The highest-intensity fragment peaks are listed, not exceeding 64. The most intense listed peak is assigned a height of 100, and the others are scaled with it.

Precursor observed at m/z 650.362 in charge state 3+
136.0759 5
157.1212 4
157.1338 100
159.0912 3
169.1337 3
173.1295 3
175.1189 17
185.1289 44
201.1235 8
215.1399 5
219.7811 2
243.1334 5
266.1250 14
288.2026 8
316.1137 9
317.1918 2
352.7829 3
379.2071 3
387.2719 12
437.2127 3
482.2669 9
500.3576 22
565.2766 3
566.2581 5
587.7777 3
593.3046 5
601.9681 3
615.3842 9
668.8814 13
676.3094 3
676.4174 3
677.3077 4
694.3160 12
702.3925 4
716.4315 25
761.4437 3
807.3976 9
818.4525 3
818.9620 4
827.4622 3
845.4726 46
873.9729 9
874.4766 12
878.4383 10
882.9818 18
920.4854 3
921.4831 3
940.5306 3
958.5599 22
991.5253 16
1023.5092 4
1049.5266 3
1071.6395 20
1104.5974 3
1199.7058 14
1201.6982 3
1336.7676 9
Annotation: y1 (175.1189) | y2 (288.2026) | y3 (387.2719) | y4 (500.3576) | y5 (615.3842) | y6 (716.4315) | y7 (845.4726) | y8 (958.5599) | y9 (1071.6395) | y10 (1199.7058) | y11 (1336.7676) | y11 2+ (668.8814) | y14 2+ (818.4525) | y15 2+ (882.9818) | b2 (185.1289) | b8 (878.4383) | b9 (991.5253) | b10 (1104.5974) | y7-H2O (827.4622) | y15-H2O 2+ (873.9729) | y15-NH3 2+ (874.4766) | a2 (157.1338) | LE-CO internal (215.1399) | LE internal (243.1334) | HQ internal (266.1250) | EDA internal (316.1137) | IHQ internal (379.2071) | DAIH internal (437.2127)
Proposed sequence: ALEDAIHQLIETDLVLR
Assignment confidence: confident
Close rivals: none in contention
Formula: C86H145N23O28; Share of listed intensity explained: 79%; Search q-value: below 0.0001; Protein: DNA-directed DNA polymerase (Pden_2767, A1B5Q7); Residues: 300-316; Species: Paracoccus denitrificans

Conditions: The sample comes from Paracoccus denitrificans PD1222. Recorded for this sample: strain: PD1222; material: cells; time: mid-exponential phase; extract: SDS lysate, tryptic peptides (SP3). Protease used: trypsin. The instrument used was Q Exactive.